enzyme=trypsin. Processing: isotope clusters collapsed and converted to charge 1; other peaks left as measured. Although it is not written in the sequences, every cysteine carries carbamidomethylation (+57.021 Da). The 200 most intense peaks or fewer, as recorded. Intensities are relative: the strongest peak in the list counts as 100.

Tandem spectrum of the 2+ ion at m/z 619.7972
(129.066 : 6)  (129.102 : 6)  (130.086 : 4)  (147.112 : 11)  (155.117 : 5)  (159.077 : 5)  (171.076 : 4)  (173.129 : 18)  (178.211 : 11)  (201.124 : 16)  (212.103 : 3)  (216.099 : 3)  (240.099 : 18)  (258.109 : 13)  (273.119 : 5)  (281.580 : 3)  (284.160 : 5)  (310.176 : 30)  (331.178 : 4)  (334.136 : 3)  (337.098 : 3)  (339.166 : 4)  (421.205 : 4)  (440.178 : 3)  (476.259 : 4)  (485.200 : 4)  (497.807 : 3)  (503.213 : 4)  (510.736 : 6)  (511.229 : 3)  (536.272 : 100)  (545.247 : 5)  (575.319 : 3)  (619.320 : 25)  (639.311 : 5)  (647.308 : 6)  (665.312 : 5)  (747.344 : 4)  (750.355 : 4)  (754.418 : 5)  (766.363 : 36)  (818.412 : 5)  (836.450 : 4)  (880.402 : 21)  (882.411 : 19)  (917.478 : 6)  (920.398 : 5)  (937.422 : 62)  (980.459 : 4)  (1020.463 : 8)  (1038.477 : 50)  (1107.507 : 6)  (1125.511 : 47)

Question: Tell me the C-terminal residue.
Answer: Residue: lysine (K).

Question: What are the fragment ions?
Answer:
ion	m/z
y1 +K	147.112
y2 +Y	310.176
y4 +PE	536.272
y5 +E	665.312
y6 +T	766.363
y7 +N	880.402
y8 +G	937.422
y9 +T	1038.477
y10 +S	1125.511
b2 +LS	201.124
y1-H2O	129.102
y1-NH3	130.086
y3-H2O	421.205
y5-H2O	647.308
y8-NH3	920.398
y9-H2O	1020.463
y9-H2O²⁺	510.736
y9-NH3²⁺	511.229
y10-H2O	1107.507
b3-H2O	284.160
a2	173.129
int TG	159.077
int NT	216.099
int TGN	273.119

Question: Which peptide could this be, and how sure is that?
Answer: LSTGNTEPEYK, high, 99%